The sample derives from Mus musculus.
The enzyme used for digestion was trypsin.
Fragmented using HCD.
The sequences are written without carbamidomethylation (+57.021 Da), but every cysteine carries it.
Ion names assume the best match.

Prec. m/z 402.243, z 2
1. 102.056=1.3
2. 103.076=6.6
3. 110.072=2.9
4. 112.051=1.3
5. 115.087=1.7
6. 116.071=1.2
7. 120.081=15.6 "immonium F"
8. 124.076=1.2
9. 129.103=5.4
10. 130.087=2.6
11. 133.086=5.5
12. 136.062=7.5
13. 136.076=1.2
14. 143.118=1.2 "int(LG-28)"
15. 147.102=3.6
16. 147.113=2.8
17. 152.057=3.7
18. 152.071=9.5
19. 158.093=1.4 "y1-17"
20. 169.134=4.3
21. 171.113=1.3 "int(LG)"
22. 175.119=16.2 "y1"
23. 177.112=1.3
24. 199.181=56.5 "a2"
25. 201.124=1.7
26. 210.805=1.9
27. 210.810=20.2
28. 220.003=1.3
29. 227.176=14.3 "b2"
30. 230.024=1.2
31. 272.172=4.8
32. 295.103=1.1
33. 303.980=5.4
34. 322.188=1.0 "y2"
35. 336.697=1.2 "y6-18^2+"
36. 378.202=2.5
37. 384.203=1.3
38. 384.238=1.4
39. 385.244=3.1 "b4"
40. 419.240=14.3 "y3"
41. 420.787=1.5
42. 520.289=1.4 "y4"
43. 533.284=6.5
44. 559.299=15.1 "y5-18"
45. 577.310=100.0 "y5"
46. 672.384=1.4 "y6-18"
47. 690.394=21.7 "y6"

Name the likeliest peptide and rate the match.
LLGTPFR
ID confidence: confident
Other possibilities: none

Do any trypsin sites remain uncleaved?
None were missed.

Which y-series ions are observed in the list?
y1, y2, y3, y4, y5 and y6.